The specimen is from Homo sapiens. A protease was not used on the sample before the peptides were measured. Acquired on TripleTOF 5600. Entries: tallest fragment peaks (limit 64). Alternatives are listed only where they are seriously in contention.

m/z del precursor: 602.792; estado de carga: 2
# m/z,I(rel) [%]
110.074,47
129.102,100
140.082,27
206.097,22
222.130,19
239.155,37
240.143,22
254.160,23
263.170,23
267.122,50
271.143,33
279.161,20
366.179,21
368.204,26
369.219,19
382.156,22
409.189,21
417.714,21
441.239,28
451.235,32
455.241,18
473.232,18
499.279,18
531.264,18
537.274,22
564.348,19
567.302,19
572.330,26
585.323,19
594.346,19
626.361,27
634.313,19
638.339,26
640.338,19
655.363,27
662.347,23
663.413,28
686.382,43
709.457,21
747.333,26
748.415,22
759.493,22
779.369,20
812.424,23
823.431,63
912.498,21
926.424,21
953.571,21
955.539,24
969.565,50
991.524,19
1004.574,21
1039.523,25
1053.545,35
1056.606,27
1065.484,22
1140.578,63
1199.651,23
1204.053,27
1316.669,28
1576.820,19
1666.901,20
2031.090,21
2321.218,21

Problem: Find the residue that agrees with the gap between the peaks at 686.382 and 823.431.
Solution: Observed 137.049, residue mass 137.059, matched to histidine (H).

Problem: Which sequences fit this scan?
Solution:
1) SM[Oxidation]FHNRHLF	99%

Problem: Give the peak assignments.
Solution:
279.161 y2
572.330 y4
686.382 y5
823.431 y6
382.156 b3
926.424 b7
1039.523 b8
1053.545 y8-CH4SO
110.074 immonium H